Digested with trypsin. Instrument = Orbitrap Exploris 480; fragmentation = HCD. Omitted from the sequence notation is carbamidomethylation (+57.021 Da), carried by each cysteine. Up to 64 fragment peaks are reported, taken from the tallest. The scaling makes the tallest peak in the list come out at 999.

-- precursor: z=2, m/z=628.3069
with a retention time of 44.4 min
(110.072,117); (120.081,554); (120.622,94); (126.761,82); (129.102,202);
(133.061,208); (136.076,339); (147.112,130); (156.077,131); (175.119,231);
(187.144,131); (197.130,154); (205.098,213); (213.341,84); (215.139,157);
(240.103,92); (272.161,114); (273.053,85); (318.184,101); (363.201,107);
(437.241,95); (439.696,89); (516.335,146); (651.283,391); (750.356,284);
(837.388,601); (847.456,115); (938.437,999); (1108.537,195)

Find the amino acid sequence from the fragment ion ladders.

Given a precursor m/z of 628.3069 and a charge of 2+, the neutral mass equals 1254.599 Da.

y-ion series, C-terminus onward, starting at 19.018 (water plus a proton):
y1 175.119: +156.101 = R
y3 363.201: +188.082 = a gap consistent with S + T
y5 651.283: +288.082 = a gap consistent with C(+57.02) + Q
y6 750.356: +99.073 = V
y7 837.388: +87.032 = S
y8 938.437: +101.049 = T
y10 1108.537: +170.100 = a gap consistent with A + V, or G + L/I
Mass difference, last y ion to MH+: 147.07 = F

Reading from the N-terminal end, the b series starts at a proton (1.007):
b2 205.098: +204.091 = a gap consistent with F + G
b3 318.184: +113.086 = L/I

Between the cleavages of b 205.098 and y 1108.537, by the precursor mass: 57.02 = G

Reading, N- to C-terminus: FGLTSV(288.082 Da)(188.082 Da)R (unresolved stretches are given as masses). Mass does not tell L from I, so L stands for either.

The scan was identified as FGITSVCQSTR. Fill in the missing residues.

288.082 Da is C[Carbamidomethyl]Q, whose residues add up to 288.089.
188.082 Da is ST, whose residues add up to 188.080.
Calculated mass 1254.603 Da; observed 1254.599 Da.

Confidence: confident, 99%
Fragment matches:
120.081,imm F
175.119,y1
187.144,int IT-CO
197.130,int IT-H2O
205.098,b2
215.139,int IT
272.161,int GIT
318.184,b3
363.201,y3
651.283,y5
750.356,y6
837.388,y7
938.437,y8
1108.537,y10